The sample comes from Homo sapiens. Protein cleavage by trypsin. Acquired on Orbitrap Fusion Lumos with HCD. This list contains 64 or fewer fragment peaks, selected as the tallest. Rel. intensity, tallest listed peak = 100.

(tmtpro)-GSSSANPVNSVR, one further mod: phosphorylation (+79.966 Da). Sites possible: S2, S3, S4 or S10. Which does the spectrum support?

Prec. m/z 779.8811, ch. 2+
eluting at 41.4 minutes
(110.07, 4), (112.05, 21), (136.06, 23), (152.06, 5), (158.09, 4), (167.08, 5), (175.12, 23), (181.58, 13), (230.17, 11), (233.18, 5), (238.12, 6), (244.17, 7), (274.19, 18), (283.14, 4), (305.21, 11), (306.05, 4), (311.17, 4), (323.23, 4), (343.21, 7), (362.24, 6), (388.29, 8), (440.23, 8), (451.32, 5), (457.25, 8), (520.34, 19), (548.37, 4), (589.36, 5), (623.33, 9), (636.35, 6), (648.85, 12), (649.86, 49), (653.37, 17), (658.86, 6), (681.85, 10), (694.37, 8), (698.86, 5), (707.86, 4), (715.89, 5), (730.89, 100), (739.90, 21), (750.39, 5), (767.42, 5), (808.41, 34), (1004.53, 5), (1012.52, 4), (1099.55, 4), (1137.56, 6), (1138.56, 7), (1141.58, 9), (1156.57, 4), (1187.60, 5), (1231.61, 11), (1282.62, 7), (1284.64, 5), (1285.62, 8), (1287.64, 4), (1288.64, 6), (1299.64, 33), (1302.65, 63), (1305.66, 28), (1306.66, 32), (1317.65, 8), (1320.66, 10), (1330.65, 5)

The position is S10, as in (tmtpro)-GSSSANPVNS(ph)VR. Evidence: b4 at 623.33, b5 at 694.37 and b6 at 808.41. Fits S10. Does not fit S4. Checked against b4 at 623.33, b5 at 694.37 and b6 at 808.41: S10 fits, no fit for S3. The ion evidence from b4 at 623.33, b5 at 694.37 and b6 at 808.41 matches a modified S10 and not a modification on S2.

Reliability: 99%
Annotated peaks: 158.09: y1-NH3 | 175.12: y1 | 274.19: y2 | 283.14: int. ANP | 305.21: tag ion | 311.17: int. NPV | 343.21: y3-H3PO4 | 362.24: b1 | 457.25: y4-H3PO4 | 623.33: b4 | 653.37: y6-H3PO4 | 694.37: b5 | 730.89: parent-H3PO4^2 | 767.42: y7-H3PO4 | 808.41: b6 | 1004.53: b8 | 1012.52: y10-H3PO4 | 1099.55: y11-H3PO4 | 1187.60: b10-H3PO4